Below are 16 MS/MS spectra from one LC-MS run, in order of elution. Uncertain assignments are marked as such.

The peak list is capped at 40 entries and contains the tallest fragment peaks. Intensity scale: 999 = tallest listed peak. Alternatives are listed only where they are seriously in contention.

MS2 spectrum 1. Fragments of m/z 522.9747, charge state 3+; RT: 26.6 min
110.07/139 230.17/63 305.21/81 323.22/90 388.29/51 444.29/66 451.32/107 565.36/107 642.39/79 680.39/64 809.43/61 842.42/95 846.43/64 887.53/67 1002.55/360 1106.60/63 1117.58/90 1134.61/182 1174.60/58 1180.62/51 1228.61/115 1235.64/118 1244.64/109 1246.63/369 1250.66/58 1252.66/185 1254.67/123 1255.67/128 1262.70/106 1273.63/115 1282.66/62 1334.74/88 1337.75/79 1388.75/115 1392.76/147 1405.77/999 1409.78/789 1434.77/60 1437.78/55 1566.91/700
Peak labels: whole tag = 305.21 | y1 = 451.32 | y2 = 565.36 | b3-NH3 = 642.39 | y3 = 680.39 | y4 = 809.43 | b5 = 887.53 | b6 = 1002.55 | y7 = 1106.60 | parent = 1566.91
Top candidate: [TMTpro]-RPTVEDNK[TMTpro]
Match probability: 90%
Other candidates: none close

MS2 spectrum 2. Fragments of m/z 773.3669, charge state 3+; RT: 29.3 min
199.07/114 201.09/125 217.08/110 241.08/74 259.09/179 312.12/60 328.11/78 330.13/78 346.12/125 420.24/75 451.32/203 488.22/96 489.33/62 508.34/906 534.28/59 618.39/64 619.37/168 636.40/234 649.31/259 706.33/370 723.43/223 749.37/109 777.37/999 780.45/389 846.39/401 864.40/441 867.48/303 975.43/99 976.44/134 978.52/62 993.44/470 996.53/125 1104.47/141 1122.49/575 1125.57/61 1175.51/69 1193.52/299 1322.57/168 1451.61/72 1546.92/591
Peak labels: int(SE-H2O) = 199.07 | int(EA) = 201.09 | int(SE) = 217.08 | int(EE-H2O) = 241.08 | int(EE) = 259.09 | int(EEA-H2O) = 312.12 | int(SEE-H2O) = 328.11 | int(EEA) = 330.13 | int(SEE) = 346.12 | b1 = 420.24 | y1 = 451.32 | y2 = 508.34 | b2 = 534.28 | y3-H2O = 618.39 | y3-NH3 = 619.37 | y3 = 636.40 | b3 = 649.31 | b4 = 706.33 | y4 = 723.43 | a5 = 749.37 | b5 = 777.37 | y5 = 780.45 | b6-H2O = 846.39 | b6 = 864.40 | y6 = 867.48 | b7-H2O = 975.43 | y7-H2O = 978.52 | b7 = 993.44 | y7 = 996.53 | b8-H2O = 1104.47 | b8 = 1122.49 | y8 = 1125.57 | b9-H2O = 1175.51 | b9 = 1193.52 | b10 = 1322.57 | b11 = 1451.61
Top candidate: [TMTpro]-DNDGASEEAEESGSQGK[TMTpro]
Match probability: 99%
Other candidates: none close

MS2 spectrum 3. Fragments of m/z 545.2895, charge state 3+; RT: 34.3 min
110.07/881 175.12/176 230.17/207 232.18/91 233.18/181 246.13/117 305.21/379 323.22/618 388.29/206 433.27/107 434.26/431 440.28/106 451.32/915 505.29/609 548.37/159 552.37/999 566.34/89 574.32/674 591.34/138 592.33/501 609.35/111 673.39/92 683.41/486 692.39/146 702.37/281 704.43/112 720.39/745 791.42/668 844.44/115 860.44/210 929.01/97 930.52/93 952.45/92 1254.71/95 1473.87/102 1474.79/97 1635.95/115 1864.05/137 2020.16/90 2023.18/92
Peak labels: whole tag = 305.21 | b1 = 434.26 | y1 = 451.32 | b2 = 505.29 | y2 = 552.37 | b3-H2O = 574.32 | b3 = 592.33 | y3 = 683.41 | a4 = 692.39 | b4-H2O = 702.37 | b4 = 720.39 | b5 = 791.42
Top candidate: [TMTpro]-EASQAC[Carbamidomethyl]MTK[TMTpro]
Match probability: 99%
Other candidates: none close

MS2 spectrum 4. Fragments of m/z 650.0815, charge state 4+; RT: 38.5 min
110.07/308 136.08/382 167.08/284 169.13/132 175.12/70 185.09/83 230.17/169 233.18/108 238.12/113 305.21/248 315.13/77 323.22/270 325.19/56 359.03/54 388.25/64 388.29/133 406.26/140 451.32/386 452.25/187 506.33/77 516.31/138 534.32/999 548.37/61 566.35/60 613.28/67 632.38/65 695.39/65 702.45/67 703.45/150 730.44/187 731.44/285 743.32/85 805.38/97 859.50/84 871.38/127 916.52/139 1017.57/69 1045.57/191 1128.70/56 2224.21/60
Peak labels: imm Y = 136.08 | whole tag = 305.21 | y1 = 451.32 | b1 = 452.25 | y2 = 566.35 | y3 = 695.39 | b5-CH4SO = 805.38
Top candidate: [TMTpro]-M[Oxidation]C[Carbamidomethyl]EAGYSTSYK[TMTpro]EDK[TMTpro]
Match probability: 90%
Other candidates: none close

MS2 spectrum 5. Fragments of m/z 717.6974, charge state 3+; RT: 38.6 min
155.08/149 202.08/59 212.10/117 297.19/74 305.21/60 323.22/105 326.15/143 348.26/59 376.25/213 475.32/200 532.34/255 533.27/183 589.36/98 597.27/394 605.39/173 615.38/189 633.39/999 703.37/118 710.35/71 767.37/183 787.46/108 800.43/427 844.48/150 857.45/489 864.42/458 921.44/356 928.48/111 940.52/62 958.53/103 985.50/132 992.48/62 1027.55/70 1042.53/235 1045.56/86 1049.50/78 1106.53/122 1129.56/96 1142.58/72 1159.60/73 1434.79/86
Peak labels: int(PG) = 155.08 | int(NS) = 202.08 | int(PGG) = 212.10 | whole tag = 305.21 | int(PGGN) = 326.15 | a1 = 348.26 | b1 = 376.25 | b2 = 475.32 | b3 = 532.34 | y5-CH4SO = 533.27 | y5 = 597.27 | a4 = 605.39 | b4-H2O = 615.38 | b4 = 633.39 | y7-CH4SO = 703.37 | y6 = 710.35 | y7 = 767.37 | b6 = 787.46 | y8-CH4SO = 800.43 | b7 = 844.48 | y9-CH4SO = 857.45 | y8 = 864.42 | y9 = 921.44 | y10-CH4SO = 928.48 | b8-H2O = 940.52 | b8 = 958.53 | y11-CH4SO = 985.50 | y10 = 992.48 | b9-H2O = 1027.55 | y12-CH4SO = 1042.53 | b9 = 1045.56 | y11 = 1049.50 | y12 = 1106.53 | y13-CH4SO = 1129.56 | b11-NH3 = 1142.58 | b11 = 1159.60
Top candidate: [TMTpro]-AVGTPGGNSGGAGPGISTM[Oxidation]SR
Match probability: 99%
Other candidates: none close

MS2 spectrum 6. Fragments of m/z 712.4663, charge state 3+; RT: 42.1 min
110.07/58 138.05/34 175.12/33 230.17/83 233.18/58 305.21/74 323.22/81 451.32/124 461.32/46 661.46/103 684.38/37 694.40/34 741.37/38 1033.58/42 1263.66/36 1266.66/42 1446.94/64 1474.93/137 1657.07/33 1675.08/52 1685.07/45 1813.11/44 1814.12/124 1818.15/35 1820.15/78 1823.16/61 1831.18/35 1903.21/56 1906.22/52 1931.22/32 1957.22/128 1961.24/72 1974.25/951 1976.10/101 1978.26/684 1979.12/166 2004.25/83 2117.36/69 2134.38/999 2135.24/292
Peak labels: whole tag = 305.21 | y1 = 451.32 | b1 = 461.32 | y3 = 661.46 | a9 = 1446.94 | b9 = 1474.93 | y11-H2O = 1657.07 | y11 = 1675.08 | b11 = 1685.07
Top candidate: [TMTpro]-RPGIGTVGK[TMTpro]PIK[TMTpro]
Match probability: 90%
Other candidates: none close

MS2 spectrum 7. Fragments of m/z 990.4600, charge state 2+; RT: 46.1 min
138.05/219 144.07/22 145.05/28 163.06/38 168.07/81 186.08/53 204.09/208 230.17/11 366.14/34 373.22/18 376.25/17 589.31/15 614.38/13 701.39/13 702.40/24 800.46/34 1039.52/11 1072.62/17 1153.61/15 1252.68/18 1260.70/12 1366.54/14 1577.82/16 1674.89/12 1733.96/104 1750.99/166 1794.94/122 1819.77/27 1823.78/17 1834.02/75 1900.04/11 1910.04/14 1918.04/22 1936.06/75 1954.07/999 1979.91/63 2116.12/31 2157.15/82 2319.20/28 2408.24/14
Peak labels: y2 = 614.38 | y4 = 800.46 | b8 = 1366.54 | parent = 1979.91
Top candidate: [TMTpro]-YYC[Carbamidomethyl]NC[Carbamidomethyl]DADYK[TMTpro]
Match probability: 60%
Other candidates: something else, probability 40%

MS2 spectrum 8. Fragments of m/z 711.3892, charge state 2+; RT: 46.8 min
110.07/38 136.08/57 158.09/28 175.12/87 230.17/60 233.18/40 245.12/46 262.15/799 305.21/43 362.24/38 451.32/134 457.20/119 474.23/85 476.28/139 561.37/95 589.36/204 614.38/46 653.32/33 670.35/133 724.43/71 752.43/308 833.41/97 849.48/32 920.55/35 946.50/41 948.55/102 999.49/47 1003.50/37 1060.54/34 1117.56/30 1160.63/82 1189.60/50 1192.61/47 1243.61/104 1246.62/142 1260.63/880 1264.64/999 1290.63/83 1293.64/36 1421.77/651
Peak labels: imm Y = 136.08 | y1-NH3 = 158.09 | y1 = 175.12 | y2-NH3 = 245.12 | y2 = 262.15 | whole tag = 305.21 | b1 = 362.24 | y4-NH3 = 457.20 | y4 = 474.23 | b2 = 476.28 | a3 = 561.37 | b3 = 589.36 | y6-NH3 = 653.32 | y6 = 670.35 | a4 = 724.43 | b4 = 752.43 | y7 = 833.41 | b5 = 849.48 | a6 = 920.55 | y8 = 946.50 | b6 = 948.55 | y9 = 1060.54 | b8 = 1160.63 | parent = 1421.77
Top candidate: [TMTpro]-GNIYPVPDSR
Match probability: 99%
Other candidates: none close

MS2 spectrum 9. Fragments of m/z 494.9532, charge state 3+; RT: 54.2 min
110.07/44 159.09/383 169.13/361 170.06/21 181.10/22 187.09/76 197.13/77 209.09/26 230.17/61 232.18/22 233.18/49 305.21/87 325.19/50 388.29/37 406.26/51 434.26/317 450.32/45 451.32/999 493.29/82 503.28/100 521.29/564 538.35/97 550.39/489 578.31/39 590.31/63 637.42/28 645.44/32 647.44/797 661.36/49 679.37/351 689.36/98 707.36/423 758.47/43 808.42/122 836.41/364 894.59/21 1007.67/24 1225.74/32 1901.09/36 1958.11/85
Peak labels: imm W = 159.09 | int(PV-CO) = 169.13 | int(PV) = 197.13 | whole tag = 305.21 | a1 = 406.26 | b1 = 434.26 | y1 = 451.32 | a2 = 493.29 | b2-H2O = 503.28 | b2 = 521.29 | y2 = 550.39 | y3 = 647.44 | a3 = 679.37 | b3-H2O = 689.36 | b3 = 707.36 | y4-H2O = 758.47 | a4 = 808.42 | b4 = 836.41
Top candidate: [TMTpro]-ESWEPVK[TMTpro]
Match probability: 99%
Other candidates: none close

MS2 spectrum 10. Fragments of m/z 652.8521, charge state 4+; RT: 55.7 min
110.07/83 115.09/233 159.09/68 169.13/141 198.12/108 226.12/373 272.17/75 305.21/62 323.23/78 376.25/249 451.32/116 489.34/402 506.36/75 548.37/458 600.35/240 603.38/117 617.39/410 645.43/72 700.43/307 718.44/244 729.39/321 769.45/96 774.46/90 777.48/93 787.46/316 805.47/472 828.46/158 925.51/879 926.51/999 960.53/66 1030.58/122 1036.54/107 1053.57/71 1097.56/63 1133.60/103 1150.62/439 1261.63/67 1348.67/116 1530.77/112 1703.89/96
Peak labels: imm W = 159.09 | whole tag = 305.21 | y1 = 451.32 | y2 = 548.37 | b9 = 1261.63 | b10 = 1348.67 | b12-H2O = 1530.77
Top candidate: [TMTpro]-RSEVDSPGESLSWTPQPK[TMTpro]
Match probability: 60%
Other candidates: something else, probability 40%
Looks chimeric with: [TMTpro]-ALQTSPQPVEGTGLPR, 3+, precursor 652.37. Ions: y2 = 272.17 | b2 = 489.34 | y6 = 600.35 | b3 = 617.39 | b4 = 718.44 | y7 = 729.39 | b5 = 805.47 | y8 = 828.46 | y9 = 925.51 | b7 = 1030.58 | y10 = 1053.57 | y11 = 1150.62

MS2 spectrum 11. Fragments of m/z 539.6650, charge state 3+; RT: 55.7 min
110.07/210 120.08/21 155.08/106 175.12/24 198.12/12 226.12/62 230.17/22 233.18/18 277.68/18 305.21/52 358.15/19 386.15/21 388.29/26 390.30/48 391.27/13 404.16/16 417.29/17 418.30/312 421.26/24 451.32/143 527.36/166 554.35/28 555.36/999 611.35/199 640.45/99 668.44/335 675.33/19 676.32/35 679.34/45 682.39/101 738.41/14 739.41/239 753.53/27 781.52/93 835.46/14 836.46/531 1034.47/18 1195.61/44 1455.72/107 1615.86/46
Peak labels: imm H = 110.07 | int(PG) = 155.08 | int(PGA) = 226.12 | whole tag = 305.21 | int(PGAC[Carbamidomethyl]) = 386.15 | a1 = 390.30 | b4++ = 391.27 | b1 = 418.30 | y1 = 451.32 | a2 = 527.36 | b2 = 555.36 | y2 = 611.35 | a3 = 640.45 | b3 = 668.44 | y3 = 682.39 | y4 = 739.41 | a4 = 753.53 | b4 = 781.52 | y5 = 836.46
Top candidate: [TMTpro]-LHLLPGAC[Carbamidomethyl]K[TMTpro]
Match probability: 99%
Other candidates: none close

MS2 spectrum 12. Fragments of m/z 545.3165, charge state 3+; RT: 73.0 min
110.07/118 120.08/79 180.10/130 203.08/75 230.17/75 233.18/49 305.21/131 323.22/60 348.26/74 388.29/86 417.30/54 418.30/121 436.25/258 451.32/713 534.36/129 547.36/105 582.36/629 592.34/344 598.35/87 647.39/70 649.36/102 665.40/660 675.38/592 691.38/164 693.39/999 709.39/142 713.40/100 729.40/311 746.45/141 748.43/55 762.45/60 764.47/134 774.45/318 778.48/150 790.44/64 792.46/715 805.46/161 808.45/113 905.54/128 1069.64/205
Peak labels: whole tag = 305.21 | b1 = 436.25 | y1 = 451.32 | y2 = 582.36 | b3 = 592.34 | a4 = 665.40 | b4-H2O = 675.38 | b4 = 693.39 | y3 = 729.40 | a5 = 764.47 | b5-H2O = 774.45 | y4-CH4SO = 778.48 | b5 = 792.46 | b6 = 905.54
Top candidate: [TMTpro]-MVGTVIM[Oxidation]MK[TMTpro]
Match probability: 75%
Other candidates: [TMTpro]-MVGTVIMM[Oxidation]K[TMTpro], probability 20%

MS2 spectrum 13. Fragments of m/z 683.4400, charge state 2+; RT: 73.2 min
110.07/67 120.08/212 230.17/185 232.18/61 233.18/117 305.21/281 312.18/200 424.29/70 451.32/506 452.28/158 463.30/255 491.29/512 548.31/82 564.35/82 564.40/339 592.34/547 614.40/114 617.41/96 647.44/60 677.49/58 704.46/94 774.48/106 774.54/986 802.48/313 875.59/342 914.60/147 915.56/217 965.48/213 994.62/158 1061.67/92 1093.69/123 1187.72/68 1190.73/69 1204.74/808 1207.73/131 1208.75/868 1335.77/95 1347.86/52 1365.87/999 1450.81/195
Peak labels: imm F = 120.08 | whole tag = 305.21 | a1 = 424.29 | y1 = 451.32 | b1 = 452.28 | y3 = 647.44 | y4 = 704.46 | y6 = 914.60 | b6 = 915.56 | parent = 1365.87
Top candidate: [TMTpro]-FPLGPVK[TMTpro]
Match probability: 90%
Other candidates: none close

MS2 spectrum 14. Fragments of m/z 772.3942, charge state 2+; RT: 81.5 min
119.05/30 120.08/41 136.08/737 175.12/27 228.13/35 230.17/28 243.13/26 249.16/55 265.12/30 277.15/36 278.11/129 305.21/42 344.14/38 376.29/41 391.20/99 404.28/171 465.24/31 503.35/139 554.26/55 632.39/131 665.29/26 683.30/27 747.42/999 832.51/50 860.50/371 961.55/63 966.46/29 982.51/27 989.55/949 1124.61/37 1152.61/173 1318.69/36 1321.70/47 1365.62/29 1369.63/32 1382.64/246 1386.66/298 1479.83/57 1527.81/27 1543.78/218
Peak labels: imm F = 120.08 | y1 = 175.12 | whole tag = 305.21 | b1 = 465.24 | y7 = 966.46 | b5 = 982.51 | parent = 1543.78
Top candidate: [TMTpro]-C[Carbamidomethyl]IWFALC[Carbamidomethyl]NR
Match probability: 90%
Other candidates: none close

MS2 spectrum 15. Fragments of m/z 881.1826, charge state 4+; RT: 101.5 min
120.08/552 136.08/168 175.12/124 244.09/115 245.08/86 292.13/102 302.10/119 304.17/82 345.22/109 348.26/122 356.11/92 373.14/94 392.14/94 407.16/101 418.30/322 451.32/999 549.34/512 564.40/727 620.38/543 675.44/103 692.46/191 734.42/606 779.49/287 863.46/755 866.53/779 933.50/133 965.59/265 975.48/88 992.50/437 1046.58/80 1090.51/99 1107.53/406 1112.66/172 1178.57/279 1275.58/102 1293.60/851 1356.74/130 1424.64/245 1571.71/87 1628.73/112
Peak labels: imm F = 120.08 | imm Y = 136.08 | int(NE) = 244.09 | int(ED) = 245.08 | int(YQ) = 292.13 | int(DAD) = 302.10 | int(GFV) = 304.17 | int(NEE) = 373.14 | int(DEF) = 392.14 | int(YQD) = 407.16 | b1 = 418.30 | y1 = 451.32 | b2 = 549.34 | y2 = 564.40 | b3 = 620.38 | y3-NH3 = 675.44 | y3 = 692.46 | b4 = 734.42 | y4 = 779.49 | b5 = 863.46 | y5 = 866.53 | y6 = 965.59 | b6-NH3 = 975.48 | b6 = 992.50 | b7-NH3 = 1090.51 | b7 = 1107.53 | y7 = 1112.66 | b8 = 1178.57 | b9-H2O = 1275.58 | b9 = 1293.60 | y9 = 1356.74 | b10 = 1424.64 | b11 = 1571.71 | b12 = 1628.73
Top candidate: [TMTpro]-LMANEEDADMFGFVYQDEFVSSQLK[TMTpro]
Match probability: 99%
Other candidates: none close

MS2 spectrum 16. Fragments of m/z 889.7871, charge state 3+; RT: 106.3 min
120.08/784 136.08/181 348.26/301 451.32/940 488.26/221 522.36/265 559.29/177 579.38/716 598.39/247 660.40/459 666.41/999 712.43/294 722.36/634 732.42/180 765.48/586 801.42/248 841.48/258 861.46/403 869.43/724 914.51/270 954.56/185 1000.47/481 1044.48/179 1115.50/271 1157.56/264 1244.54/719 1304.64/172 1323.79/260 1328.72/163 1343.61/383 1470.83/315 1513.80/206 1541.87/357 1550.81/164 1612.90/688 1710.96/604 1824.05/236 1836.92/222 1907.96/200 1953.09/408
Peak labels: imm F = 120.08 | y1 = 451.32 | y2 = 598.39 | y3 = 712.43 | b4 = 722.36 | y4 = 841.48 | b5 = 869.43 | y5 = 954.56 | b6 = 1000.47 | b7 = 1115.50 | b8 = 1244.54 | b9 = 1343.61
Top candidate: [TMTpro]-SSQDFMDEVLQELENFK[TMTpro]
Match probability: 99%
Other candidates: none close

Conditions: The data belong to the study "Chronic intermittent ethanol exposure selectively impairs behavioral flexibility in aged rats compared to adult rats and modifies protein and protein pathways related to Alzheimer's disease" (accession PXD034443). Species: Rattus norvegicus. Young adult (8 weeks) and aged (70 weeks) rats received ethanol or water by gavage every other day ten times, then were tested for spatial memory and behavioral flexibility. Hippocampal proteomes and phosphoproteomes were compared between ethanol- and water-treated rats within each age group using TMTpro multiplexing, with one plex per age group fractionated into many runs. Digest: trypsin. Instrument: Q Exactive HF.